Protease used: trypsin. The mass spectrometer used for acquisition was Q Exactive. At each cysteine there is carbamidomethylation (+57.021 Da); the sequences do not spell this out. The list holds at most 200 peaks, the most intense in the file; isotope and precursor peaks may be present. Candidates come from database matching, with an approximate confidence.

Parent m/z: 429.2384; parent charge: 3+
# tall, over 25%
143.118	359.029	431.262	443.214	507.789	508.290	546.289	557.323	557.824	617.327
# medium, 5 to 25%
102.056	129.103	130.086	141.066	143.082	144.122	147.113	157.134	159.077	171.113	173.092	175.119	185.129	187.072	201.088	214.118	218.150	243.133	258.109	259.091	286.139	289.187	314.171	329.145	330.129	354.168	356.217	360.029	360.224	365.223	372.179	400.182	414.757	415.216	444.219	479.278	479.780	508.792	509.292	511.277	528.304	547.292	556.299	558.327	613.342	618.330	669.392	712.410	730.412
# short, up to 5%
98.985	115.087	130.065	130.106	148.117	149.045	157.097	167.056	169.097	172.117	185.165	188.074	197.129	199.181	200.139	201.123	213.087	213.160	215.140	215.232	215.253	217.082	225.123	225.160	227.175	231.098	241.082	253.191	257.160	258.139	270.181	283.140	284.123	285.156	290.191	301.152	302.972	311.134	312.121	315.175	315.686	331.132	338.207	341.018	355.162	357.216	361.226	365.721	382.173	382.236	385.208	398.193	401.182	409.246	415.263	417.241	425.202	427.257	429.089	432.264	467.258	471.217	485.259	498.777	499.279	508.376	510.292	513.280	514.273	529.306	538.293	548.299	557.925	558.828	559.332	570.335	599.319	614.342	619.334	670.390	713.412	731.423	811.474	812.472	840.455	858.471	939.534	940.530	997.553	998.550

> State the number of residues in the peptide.
It contains 13 residues.

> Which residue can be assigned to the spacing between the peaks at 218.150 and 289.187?
Here the gap is 71.037, a match for alanine (A) with its residue mass of 71.037.

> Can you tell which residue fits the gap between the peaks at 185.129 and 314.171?
That is a gap of 129.042, so it matches glutamate (E) (residue mass 129.043).

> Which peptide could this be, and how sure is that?
IAEELLADAAAAK
Estimated probability: 99%

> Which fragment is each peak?
102.056: imm E, 129.103: y1-H2O, 130.086: y1-NH3, 130.106: y1-H2O isotope, 147.113: y1, 148.117: y1 isotope, 157.134: a2, 185.129: b2, 200.139: y2-H2O, 201.123: y2-NH3, 214.118: int AAA, 218.150: y2, 258.109: int ADA, 285.156: int AAAA, 289.187: y3, 290.191: y3 isotope, 312.121: int AEE-H2O, 314.171: b3, 315.175: b3 isotope, 329.145: int ADAA, 330.129: int AEE, 331.132: int AEE isotope, 338.207: int ELL-H2O, 354.168: int EEL-H2O, 356.217: int ELL, 357.216: int ELL isotope, 360.224: y4, 361.226: y4 isotope, 372.179: int EEL, 415.216: a4, 425.202: b4-H2O, 427.257: int ELLA, 431.262: y5, 432.264: y5 isotope, 443.214: b4, 444.219: b4 isotope, 485.259: int EELL, 528.304: a5, 529.306: a5 isotope, 538.293: b5-H2O, 546.289: y6, 547.292: y6 isotope, 548.299: y6 2nd isotope, 556.299: b5, 599.319: y7-H2O, 617.327: y7, 618.330: y7 isotope, 619.334: y7 2nd isotope, 730.412: y8

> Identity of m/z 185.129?
m/z 185.129 is identified as b2, representing the first 2 residues (IA), charge 1+.

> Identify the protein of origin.
Fructose-bisphosphate aldolase (fbaA, Q0RBA8), residues 143 to 155.

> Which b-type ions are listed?
b2, b3, b4 and b5.